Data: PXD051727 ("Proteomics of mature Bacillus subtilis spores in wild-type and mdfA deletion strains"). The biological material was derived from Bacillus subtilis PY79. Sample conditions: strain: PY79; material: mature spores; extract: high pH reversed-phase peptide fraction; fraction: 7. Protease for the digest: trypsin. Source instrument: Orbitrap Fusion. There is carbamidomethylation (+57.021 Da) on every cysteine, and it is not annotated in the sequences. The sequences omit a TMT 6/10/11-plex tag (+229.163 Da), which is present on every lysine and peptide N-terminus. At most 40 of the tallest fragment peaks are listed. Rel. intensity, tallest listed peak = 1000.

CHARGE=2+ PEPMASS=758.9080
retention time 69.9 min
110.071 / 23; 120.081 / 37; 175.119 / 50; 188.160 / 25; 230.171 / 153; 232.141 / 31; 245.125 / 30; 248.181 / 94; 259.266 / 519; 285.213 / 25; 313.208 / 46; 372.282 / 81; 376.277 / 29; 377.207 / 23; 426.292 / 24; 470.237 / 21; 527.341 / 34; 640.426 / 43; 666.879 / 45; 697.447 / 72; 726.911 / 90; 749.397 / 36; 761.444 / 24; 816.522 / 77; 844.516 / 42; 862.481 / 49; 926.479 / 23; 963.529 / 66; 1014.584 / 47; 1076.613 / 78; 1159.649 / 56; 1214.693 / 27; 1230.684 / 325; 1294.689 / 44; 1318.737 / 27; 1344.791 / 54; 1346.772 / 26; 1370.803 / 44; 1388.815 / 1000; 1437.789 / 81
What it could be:
#1 M(ox)ITLGFM(ox)SLSR (90%)
Modified residues: oxidation on M1 and oxidation on M7
Molecular formula: C63[13C]4H114N15[15N]O19S2
Error: +1.5 ppm
Bonds covered: 4 of 10
Order not fixed by the main ion series: I2-T3, L4-G5, F6-S10
Peak assignments: 120.081 (F immonium); 175.119 (y1); 230.171 (tag ion); 245.125 (y2-NH3); 377.207 (b1); 426.292 (b2-CH4SO); 527.341 (b3-CH4SO); 640.426 (b4-CH4SO); 697.447 (b5-CH4SO); 726.911 (precursor-CH4SO^2); 749.397 (y7-CH4SO); 761.444 (b5); 844.516 (b6-CH4SO); 862.481 (y8-CH4SO); 926.479 (y8); 963.529 (y9-CH4SO); 1076.613 (y10-CH4SO)